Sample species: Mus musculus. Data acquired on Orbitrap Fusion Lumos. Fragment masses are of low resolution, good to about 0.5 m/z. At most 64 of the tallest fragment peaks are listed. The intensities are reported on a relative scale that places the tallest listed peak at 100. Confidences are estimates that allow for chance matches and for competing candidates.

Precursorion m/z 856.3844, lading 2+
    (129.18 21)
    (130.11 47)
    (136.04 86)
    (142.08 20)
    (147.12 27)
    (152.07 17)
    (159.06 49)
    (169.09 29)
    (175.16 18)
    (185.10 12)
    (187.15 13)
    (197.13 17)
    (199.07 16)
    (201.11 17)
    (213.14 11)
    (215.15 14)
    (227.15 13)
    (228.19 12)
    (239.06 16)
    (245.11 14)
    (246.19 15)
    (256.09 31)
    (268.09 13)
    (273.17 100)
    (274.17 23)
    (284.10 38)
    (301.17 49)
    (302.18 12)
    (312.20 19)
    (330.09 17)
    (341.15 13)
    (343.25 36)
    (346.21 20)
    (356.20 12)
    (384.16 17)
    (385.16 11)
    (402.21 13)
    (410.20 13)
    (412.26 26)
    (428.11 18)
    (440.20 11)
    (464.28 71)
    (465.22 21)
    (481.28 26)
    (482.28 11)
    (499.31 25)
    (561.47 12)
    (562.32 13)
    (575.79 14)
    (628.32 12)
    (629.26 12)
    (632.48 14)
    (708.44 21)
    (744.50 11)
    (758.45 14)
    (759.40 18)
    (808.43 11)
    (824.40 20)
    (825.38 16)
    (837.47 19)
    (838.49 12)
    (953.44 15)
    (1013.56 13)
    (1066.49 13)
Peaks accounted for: 147.12 = y1 +K, 246.19 = y2 +V, 343.25 = y3 +P, 824.40 = y8, 953.44 = y9 +E, 1066.49 = y10 +I, 301.17 = b2 +NW, 402.21 = b3 +T, 759.40 = b6 +EDI, 129.18 = y1-H2O, 130.11 = y1-NH3, 412.26 = y4-H3PO4, 499.31 = y5-H3PO4, 284.10 = b2-NH3, 384.16 = b3-H2O, 628.32 = b5-H2O, 629.26 = b5-NH3, 273.17 = a2, 159.06 = imm(W)
First choice: NWTEDIEGGISS[Phospho]PVK [high, 85%]; alternatively NWTEDIEGGIS[Phospho]SPVK [very low, 15%]
These differ only in where the modification sits.
Precursor mass error: +2.4 ppm
Intensity explained: 40%
Cleavages seen: 8 of 14
From protein: Nuclear factor 1 C-type (Nfic, P70255)
Position in protein: 312-326
Measured neutral mass: 1710.754 Da
Residues the ladder does not order: N1-W2, E4-D5, G8-S12